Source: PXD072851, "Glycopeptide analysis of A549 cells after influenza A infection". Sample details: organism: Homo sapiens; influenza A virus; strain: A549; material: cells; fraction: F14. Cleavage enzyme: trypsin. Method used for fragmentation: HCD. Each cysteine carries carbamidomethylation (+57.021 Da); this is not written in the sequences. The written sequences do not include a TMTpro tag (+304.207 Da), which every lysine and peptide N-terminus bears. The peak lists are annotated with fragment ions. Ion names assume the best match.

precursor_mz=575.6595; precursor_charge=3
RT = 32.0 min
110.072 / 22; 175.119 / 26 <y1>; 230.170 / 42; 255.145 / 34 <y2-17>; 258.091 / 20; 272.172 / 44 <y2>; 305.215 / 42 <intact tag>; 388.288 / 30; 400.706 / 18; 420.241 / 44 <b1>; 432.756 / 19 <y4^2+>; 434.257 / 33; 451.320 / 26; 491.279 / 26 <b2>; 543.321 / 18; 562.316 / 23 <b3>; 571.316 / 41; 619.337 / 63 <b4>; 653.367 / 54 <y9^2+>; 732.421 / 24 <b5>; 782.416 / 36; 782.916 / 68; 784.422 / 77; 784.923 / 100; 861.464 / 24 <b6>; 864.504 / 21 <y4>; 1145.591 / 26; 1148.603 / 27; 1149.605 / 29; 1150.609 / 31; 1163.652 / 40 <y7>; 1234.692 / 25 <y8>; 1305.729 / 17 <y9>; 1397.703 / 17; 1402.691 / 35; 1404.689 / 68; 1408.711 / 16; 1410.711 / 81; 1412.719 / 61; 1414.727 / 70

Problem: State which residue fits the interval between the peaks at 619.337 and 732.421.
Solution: Difference 113.084, in line with leucine or isoleucine (L/I) (residue mass 113.084).

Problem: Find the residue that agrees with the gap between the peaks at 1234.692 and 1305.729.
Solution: The observed gap, 71.037, agrees with the residue mass of alanine (A), 71.037.

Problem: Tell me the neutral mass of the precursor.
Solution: By the relation M = (m/z − 1.00728) × 3, M is 1723.957 Da.

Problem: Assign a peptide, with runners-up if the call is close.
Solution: DAAGLECKPR (0.99)